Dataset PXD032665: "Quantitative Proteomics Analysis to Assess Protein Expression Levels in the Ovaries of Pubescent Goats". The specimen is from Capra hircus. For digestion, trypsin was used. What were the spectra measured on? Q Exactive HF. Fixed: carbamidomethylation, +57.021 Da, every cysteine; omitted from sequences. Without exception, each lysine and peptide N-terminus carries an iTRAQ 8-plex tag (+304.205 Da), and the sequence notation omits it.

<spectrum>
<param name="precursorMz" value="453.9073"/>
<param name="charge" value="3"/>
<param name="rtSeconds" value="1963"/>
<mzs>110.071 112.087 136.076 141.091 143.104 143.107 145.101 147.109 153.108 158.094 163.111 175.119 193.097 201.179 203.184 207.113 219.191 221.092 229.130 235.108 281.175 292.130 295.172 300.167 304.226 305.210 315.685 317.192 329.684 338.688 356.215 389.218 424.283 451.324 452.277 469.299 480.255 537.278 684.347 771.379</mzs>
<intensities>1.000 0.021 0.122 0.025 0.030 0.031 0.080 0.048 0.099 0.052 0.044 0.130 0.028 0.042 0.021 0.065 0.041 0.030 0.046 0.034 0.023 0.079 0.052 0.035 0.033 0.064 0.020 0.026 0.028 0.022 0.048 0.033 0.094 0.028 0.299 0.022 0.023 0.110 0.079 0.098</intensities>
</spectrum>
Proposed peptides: {"FHSFGYAAR": "confident, 99%"}
Elemental formula: C57[13C]7H90N17[15N]O15; Intensity explained: 79%; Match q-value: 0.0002; Neutral mass: 1358.700 Da
Peaks accounted for:
175.119  y_1
317.192  y_3
480.255  y_4
537.278  y_5
684.347  y_6
771.379  y_7
452.277  b_1
295.172  b_2²⁺
338.688  b_3²⁺
158.094  y_1-NH3
229.130  y_2-NH3
300.167  y_3-NH3
329.684  b_3-H2O²⁺
424.283  a_1
193.097  internal-GY-CO
207.113  internal-SF-CO
221.092  internal-GY
235.108  internal-SF
292.130  internal-SFG
110.071  H immonium
112.087  R-NH3 immonium
136.076  Y immonium
305.210  cleaved tag